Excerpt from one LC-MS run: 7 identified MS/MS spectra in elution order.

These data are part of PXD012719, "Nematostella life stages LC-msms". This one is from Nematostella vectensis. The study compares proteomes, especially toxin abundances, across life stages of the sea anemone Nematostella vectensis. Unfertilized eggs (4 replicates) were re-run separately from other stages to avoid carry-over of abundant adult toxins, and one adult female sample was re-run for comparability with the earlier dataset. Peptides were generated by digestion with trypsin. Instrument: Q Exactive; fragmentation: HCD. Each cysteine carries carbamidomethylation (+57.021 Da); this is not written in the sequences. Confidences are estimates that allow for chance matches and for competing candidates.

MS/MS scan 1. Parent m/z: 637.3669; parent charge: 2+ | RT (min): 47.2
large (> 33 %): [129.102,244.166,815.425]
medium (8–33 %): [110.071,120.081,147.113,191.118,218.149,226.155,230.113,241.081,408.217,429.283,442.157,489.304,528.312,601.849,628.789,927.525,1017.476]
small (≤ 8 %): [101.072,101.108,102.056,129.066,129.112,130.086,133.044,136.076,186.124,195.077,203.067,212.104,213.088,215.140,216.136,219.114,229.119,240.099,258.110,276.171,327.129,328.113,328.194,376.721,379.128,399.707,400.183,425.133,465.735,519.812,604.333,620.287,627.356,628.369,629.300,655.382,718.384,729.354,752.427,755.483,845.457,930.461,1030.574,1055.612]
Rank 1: AFKGDNLVGKPK (0.99)
PTMs: none; Bond coverage: 7 of 11; Protein's organism: Nematostella vectensis
Assignments: 147.113 [y1]; 244.166 [y2]; 429.283 [y4]; 755.483 [y7]; 927.525 [y9]; 1055.612 [y10]; 528.312 [y10 2+]; 601.849 [y11 2+]; 219.114 [b2]; 845.457 [b8]; 1030.574 [b10]; 129.102 [y1-H2O]; 130.086 [y1-NH3]; 226.155 [y2-H2O]; 729.354 [b7-NH3]; 191.118 [a2]; 628.369 [p-H2O 2+]; 400.183 [internal GDNL]; 101.108 [immonium K]; 120.081 [immonium F]

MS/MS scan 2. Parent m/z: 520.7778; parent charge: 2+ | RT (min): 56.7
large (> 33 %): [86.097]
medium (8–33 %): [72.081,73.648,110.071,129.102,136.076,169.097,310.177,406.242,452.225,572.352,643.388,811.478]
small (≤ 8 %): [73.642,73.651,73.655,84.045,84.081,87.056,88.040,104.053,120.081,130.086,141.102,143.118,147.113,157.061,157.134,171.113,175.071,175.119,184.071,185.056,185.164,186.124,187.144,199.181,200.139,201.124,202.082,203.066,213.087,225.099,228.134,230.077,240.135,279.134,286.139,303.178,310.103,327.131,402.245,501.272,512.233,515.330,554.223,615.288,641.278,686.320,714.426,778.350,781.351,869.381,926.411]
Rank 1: NDPAAGLVAGR (0.99)
PTMs: none; Bond coverage: 8 of 10; Protein's organism: Nematostella vectensis
Assignments: 175.119 [y1]; 303.178 [y3]; 402.245 [y4]; 515.330 [y5]; 572.352 [y6]; 643.388 [y7]; 714.426 [y8]; 811.478 [y9]; 406.242 [y9 2+]; 230.077 [b2]; 327.131 [b3]; 310.103 [b3-NH3]; 87.056 [a1]; 202.082 [a2]; 141.102 [internal PA-CO]; 143.118 [internal GL-CO]; 169.097 [internal PA]; 171.113 [internal GL]; 213.087 [internal DP]; 228.134 [internal VAG]; 240.135 [internal PAA]; 72.081 [immonium V]; 86.097 [immonium L/I]; 88.040 [immonium D]

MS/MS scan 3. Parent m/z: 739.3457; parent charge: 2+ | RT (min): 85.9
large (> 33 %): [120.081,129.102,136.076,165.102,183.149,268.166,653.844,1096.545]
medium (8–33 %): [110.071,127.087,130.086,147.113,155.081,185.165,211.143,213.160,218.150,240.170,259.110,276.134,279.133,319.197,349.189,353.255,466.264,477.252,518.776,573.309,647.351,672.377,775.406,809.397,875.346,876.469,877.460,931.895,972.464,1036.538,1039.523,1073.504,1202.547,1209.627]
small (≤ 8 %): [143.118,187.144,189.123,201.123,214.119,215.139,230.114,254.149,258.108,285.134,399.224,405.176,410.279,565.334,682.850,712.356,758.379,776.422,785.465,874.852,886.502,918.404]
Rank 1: FQETYEDVFTAK (0.99)
PTMs: none; Bond coverage: 9 of 11; Protein's organism: Nematostella vectensis
Assignments: 147.113 [y1]; 218.150 [y2]; 319.197 [y3]; 466.264 [y4]; 565.334 [y5]; 809.397 [y7]; 972.464 [y8]; 1073.504 [y9]; 1202.547 [y10]; 276.134 [b2]; 405.176 [b3]; 129.102 [y1-H2O]; 130.086 [y1-NH3]; 201.123 [y2-NH3]; 259.110 [b2-NH3]; 120.081 [immonium F]; 136.076 [immonium Y]
Looks chimeric with: LGPIGYTQGLQMAK [z=2] - 268.166 [b3]; 349.189 [y3]; 647.351 [y6]; 775.406 [y7]; 1039.523 [y9]; 1096.545 [y10]; 1209.627 [y11]

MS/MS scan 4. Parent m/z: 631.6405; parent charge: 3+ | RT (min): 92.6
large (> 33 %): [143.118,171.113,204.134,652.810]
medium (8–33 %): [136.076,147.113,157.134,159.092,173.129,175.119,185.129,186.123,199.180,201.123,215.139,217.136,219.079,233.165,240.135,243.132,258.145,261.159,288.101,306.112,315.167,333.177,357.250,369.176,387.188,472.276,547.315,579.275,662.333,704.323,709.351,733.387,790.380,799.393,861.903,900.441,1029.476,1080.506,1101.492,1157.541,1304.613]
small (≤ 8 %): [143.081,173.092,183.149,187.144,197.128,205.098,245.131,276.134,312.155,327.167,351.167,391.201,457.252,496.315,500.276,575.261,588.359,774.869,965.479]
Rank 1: GLSSMIFGAETHDTLEGK (0.99)
PTMs: none; Bond coverage: 13 of 17; Protein's organism: Nematostella vectensis
Assignments: 147.113 [y1]; 204.134 [y2]; 333.177 [y3]; 662.333 [y6]; 799.393 [y7]; 900.441 [y8]; 1029.476 [y9]; 1157.541 [y11]; 579.275 [y11 2+]; 1304.613 [y12]; 652.810 [y12 2+]; 709.351 [y13 2+]; 774.869 [y14 2+]; 861.903 [y16 2+]; 171.113 [b2]; 258.145 [b3]; 186.123 [y2-H2O]; 315.167 [y3-H2O]; 240.135 [b3-H2O]; 327.167 [b4-H2O]; 143.118 [a2]; 173.129 [internal LS-CO]; 187.144 [internal TL-CO]; 197.128 [internal TL-H2O]; 201.123 [internal LS]; 205.098 [internal FG]; 215.139 [internal TL]; 217.136 [internal MI-CO]; 219.079 [internal SM]; 233.165 [internal IF-CO]; 243.132 [internal LE]; 245.131 [internal MI]; 261.159 [internal IF]; 276.134 [internal FGA]; 288.101 [internal SSM-H2O]; 306.112 [internal SSM]

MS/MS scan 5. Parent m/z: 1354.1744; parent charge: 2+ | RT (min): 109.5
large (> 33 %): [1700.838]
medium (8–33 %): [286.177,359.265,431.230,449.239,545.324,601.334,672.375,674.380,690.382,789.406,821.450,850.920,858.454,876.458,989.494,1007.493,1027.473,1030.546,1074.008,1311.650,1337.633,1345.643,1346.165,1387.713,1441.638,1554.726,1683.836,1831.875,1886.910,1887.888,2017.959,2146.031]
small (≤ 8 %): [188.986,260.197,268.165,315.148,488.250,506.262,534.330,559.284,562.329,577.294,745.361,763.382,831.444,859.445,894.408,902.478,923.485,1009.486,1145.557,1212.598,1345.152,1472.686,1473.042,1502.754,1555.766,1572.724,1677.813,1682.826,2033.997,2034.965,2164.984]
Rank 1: LATYLGAWMPTDNKDGALDEGEVIK (0.99)
PTMs: none; Bond coverage: 16 of 24; Protein's organism: Nematostella vectensis
Assignments: 260.197 [y2]; 359.265 [y3]; 545.324 [y5]; 674.380 [y6]; 789.406 [y7]; 902.478 [y8]; 1030.546 [y10]; 1145.557 [y11]; 1387.713 [y13]; 1502.754 [y14]; 1700.838 [y16]; 850.920 [y16 2+]; 1831.875 [y17]; 2017.959 [y18]; 1009.486 [y18 2+]; 2146.031 [y20]; 286.177 [b3]; 449.239 [b4]; 562.329 [b5]; 690.382 [b7]; 876.458 [b8]; 1007.493 [b9]; 1677.813 [b15]; 2033.997 [b19]; 1682.826 [y16-H2O]; 1683.836 [y16-NH3]; 268.165 [b3-H2O]; 431.230 [b4-H2O]; 601.334 [b6-H2O]; 672.375 [b7-H2O]; 858.454 [b8-H2O]; 989.494 [b9-H2O]; 894.408 [b17-H2O 2+]; 534.330 [a5]; 1345.152 [p-H2O 2+]; 1345.643 [p-NH3 2+]; 315.148 [internal GAW]

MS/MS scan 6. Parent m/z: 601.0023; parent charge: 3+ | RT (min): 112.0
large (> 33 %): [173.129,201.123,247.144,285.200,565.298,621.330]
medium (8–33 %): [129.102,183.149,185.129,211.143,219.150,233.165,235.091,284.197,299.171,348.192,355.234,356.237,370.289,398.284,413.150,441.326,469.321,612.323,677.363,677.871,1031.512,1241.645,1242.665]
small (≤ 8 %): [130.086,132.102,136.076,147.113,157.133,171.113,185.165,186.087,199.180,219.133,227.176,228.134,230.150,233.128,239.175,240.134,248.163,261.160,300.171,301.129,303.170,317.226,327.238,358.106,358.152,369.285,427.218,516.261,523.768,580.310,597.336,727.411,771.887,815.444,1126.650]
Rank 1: SLFVLPLTDHLPGYTK (0.99)
PTMs: none; Bond coverage: 9 of 15; Protein's organism: Nematostella vectensis
Assignments: 147.113 [y1]; 248.163 [y2]; 565.298 [y5]; 815.444 [y7]; 1031.512 [y9]; 516.261 [y9 2+]; 1241.645 [y11]; 621.330 [y11 2+]; 677.871 [y12 2+]; 727.411 [y13 2+]; 201.123 [b2]; 348.192 [b3]; 129.102 [y1-H2O]; 130.086 [y1-NH3]; 230.150 [y2-H2O]; 612.323 [y11-H2O 2+]; 173.129 [a2]; 183.149 [internal LP-CO]; 211.143 [internal LP]; 219.150 [internal FV-CO]; 233.165 [internal LF-CO]; 247.144 [internal FV]; 261.160 [internal LF]; 427.218 [internal PLTD]; 677.363 [internal PLTDHL]; 136.076 [immonium Y]

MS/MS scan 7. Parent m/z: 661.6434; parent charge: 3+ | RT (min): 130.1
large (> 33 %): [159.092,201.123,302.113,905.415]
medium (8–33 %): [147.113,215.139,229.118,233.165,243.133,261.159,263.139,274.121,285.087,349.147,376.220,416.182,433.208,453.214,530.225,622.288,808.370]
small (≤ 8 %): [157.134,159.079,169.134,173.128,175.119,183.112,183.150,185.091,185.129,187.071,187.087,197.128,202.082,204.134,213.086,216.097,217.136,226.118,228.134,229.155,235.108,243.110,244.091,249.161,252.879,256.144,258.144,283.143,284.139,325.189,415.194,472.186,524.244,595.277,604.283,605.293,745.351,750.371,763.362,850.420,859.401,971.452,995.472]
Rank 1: NSFIDSVDSLPWMDGATK (0.90)
PTMs: none; Bond coverage: 8 of 17; Protein's organism: Nematostella vectensis
Assignments: 147.113 [y1]; 376.220 [y4]; 622.288 [y6]; 808.370 [y7]; 905.415 [y8]; 453.214 [y8 2+]; 202.082 [b2]; 349.147 [b3]; 763.362 [b7]; 604.283 [y6-H2O]; 745.351 [b7-H2O]; 244.091 [internal DGA]; 159.092 [immonium W]